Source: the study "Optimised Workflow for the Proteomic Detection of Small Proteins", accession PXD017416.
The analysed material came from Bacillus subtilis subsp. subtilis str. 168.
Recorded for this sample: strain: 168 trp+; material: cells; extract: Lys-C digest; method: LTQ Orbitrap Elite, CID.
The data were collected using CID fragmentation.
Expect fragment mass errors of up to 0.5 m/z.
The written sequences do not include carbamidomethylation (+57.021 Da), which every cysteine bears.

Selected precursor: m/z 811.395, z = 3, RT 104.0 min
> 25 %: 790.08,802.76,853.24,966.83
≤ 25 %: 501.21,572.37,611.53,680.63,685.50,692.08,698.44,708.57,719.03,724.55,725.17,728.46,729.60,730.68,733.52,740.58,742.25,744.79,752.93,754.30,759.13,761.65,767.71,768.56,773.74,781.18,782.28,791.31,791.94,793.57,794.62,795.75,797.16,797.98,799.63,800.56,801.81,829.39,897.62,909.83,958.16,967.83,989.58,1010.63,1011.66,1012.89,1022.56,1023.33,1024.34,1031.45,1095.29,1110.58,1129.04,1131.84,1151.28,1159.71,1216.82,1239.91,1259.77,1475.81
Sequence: (carb)-AEQENITPQEYVDRAAADIQK
Probability: 35%
Close rivals: other [65%]
Observed mass: 2431.163 Da
Matched peaks:
b4+	501.21
y7-H2O+	698.44
b6+	728.46
b6+ 13C	729.60
y19+++	730.68
y20+++	773.74
y14++	802.76
b7+	829.39
y15++	853.24
y16++	909.83
y17++	966.83
y18++	1031.45
y19++	1095.29